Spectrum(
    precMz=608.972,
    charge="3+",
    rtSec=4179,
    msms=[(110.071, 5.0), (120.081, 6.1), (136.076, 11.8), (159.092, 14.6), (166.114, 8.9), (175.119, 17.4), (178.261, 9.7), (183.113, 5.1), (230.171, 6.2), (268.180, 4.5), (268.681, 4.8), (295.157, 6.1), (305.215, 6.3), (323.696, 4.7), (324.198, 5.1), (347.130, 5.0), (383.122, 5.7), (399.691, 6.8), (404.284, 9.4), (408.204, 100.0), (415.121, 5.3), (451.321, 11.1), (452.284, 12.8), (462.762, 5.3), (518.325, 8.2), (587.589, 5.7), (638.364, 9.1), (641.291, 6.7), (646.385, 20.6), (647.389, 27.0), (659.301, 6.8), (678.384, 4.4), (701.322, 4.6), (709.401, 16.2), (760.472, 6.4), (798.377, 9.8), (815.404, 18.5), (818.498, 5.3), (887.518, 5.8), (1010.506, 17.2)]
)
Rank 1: (tmtpro)-FWAWDPEEERR (confident, 99%)
Modified residues: a TMTpro tag on the N-terminus
Calculated mass: 1823.8916 Da
Matched intensity: 58%
Bonds covered: 7 of 10
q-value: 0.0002
Protein: LIM and calponin homology domains-containing protein 1 (Limch1, Q3UH68)
Position in protein: 765-775
Organism: Mus musculus
Observed mass: 1823.894 Da
Order not shown by the fragments: W4-D5, P6-E7
Assignments: y6²⁺ = 408.204, y6 = 815.404, y1 = 175.119, b5 = 1010.506, b3 = 709.401, imm(W) = 159.092, b1 = 452.284, y6-NH3 = 798.377, b2 = 638.364, y2²⁺ = 166.114, y6-NH3²⁺ = 399.691, int(PEEER) = 641.291, intact tag = 305.215, imm(F) = 120.081, y4²⁺ = 295.157, y5-NH3 = 701.322

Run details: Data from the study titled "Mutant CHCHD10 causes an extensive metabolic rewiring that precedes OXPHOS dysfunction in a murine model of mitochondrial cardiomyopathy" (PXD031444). The sample comes from Mus musculus. Conditions of this sample: material: heart. The digest was prepared with trypsin. Run on Orbitrap Fusion Lumos, fragmented with HCD.